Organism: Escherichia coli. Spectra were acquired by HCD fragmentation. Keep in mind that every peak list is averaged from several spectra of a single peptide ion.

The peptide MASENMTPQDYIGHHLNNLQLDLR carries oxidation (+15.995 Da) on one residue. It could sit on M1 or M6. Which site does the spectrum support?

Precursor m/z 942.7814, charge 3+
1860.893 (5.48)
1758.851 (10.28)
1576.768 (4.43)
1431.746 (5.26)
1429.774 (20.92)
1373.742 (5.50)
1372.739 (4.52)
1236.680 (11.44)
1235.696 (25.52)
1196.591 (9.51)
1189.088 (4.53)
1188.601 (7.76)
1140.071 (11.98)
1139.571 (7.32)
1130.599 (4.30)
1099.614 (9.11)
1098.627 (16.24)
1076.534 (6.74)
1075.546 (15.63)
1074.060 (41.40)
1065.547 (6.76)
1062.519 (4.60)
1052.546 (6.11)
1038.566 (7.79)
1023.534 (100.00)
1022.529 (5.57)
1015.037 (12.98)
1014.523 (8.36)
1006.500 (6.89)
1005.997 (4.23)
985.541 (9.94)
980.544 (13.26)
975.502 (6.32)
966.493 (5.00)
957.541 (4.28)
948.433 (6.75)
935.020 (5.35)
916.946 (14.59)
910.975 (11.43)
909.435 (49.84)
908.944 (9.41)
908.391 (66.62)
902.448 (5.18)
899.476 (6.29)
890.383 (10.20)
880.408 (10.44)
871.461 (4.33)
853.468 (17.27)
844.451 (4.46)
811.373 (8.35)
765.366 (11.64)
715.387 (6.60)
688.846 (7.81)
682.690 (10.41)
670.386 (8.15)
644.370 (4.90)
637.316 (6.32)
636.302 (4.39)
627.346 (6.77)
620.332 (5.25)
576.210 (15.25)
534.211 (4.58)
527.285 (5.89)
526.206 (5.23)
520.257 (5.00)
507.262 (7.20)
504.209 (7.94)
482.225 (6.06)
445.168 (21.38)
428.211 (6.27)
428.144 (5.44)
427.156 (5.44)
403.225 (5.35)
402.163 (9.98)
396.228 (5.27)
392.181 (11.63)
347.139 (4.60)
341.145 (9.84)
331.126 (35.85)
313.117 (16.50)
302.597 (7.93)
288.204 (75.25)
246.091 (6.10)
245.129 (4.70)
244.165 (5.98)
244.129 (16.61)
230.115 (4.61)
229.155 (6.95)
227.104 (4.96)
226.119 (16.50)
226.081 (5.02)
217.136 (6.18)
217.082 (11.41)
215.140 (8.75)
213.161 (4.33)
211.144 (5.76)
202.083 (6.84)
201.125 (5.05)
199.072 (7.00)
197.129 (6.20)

Answer: M1 (M[Oxidation]ASENMTPQDYIGHHLNNLQLDLR). On the basis of y19²⁺ at 1139.571 and y20²⁺ at 1196.591, the site that fits is M1, not M6.

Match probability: 0.95
Ion assignments: 288.204 y2, 313.117 int SEN-H2O, 331.126 int SEN, 341.145 int PQD, 347.139 int NMT, 392.181 int DYI, 402.163 int ASEN, 403.225 y3, 504.209 int PQDY, 627.346 y5-NH3, 644.370 y5, 715.387 y12²⁺, 844.451 y14-H2O²⁺, 853.468 y14²⁺, 902.448 y15-NH3²⁺, 910.975 y15²⁺, 966.493 y16-NH3²⁺, 985.541 y8, 1014.523 y17-H2O²⁺, 1015.037 y17-NH3²⁺, 1023.534 y17²⁺, 1065.547 y18-NH3²⁺, 1074.060 y18²⁺, 1098.627 y9, 1099.614 y9+i, 1130.599 y19-H2O²⁺, 1139.571 y19²⁺, 1140.071 y19²⁺+i, 1196.591 y20²⁺, 1235.696 y10, 1236.680 y10+i, 1372.739 y11, 1373.742 y11+i, 1429.774 y12